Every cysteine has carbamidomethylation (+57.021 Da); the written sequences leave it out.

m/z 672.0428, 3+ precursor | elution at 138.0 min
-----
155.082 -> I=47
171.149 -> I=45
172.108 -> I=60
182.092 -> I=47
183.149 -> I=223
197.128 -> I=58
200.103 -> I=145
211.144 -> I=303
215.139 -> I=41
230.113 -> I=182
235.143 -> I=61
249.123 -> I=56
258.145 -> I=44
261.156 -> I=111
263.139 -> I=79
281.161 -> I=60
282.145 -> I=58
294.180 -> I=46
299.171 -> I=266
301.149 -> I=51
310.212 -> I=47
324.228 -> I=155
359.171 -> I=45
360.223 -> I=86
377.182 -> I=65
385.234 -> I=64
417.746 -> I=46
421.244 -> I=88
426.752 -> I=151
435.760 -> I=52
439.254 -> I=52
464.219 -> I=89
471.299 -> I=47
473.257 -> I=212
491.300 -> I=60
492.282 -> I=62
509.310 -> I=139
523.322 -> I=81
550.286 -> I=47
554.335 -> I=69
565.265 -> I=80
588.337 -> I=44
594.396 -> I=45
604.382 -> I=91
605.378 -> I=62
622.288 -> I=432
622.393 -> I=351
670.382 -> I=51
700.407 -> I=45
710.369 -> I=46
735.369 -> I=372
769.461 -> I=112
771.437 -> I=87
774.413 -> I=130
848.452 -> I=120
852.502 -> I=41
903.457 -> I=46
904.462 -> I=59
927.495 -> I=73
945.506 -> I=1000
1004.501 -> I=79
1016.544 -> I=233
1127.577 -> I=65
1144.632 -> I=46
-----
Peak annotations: y4 464.219, y5 565.265, y6 622.288, y7 735.369, y8 848.452, y9 945.506, y9++ 473.257, y10 1016.544, b2 200.103, b3 299.171, b5 509.310, b6 622.393, b7 769.461, y2-H2O 258.145, y9-H2O 927.495, y11-NH3 1127.577, b2-H2O 182.092, b3-H2O 281.161, b3-NH3 282.145, b5-H2O 491.300, b5-NH3 492.282, b6-H2O 604.382, b8-H2O 852.502, a2 172.108, a6 594.396, internal-PL-CO 183.149, internal-VP 197.128, internal-PL 211.144, internal-TQ 230.113, internal-FT 249.123, internal-TQA 301.149, internal-VPL 310.212, internal-PLI 324.228, internal-FTQ-H2O 359.171, internal-FTQ 377.182, internal-PLIF 471.299, internal-PLIFTQ 700.407
Candidates, best first:
1. QAVPLIFTQAPLIGTGMEK, probability 99%
Modifications: none; Molecular formula: C92H152N22O26S; Calculated mass: 2013.0969 Da; Precursor mass error: +4.8 ppm; Matched intensity: 75%; Bonds covered: 12 of 18; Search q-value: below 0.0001; From protein: DNA-directed RNA polymerase subunit beta (rpoB, O67762); Location: 769-787; Organism: Aquifex aeolicus

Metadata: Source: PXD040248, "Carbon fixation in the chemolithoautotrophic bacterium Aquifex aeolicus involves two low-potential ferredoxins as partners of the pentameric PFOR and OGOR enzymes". Species: Aquifex aeolicus. Recorded for this sample: strain: VF5; material: cells; medium: SME mineral medium with thiosulfate under H2/CO2; time: late exponential phase; extract: total protein extract (5% SDS), S-Trap digestion. Proteins were cut into peptides with trypsin. Setup: Q Exactive, HCD.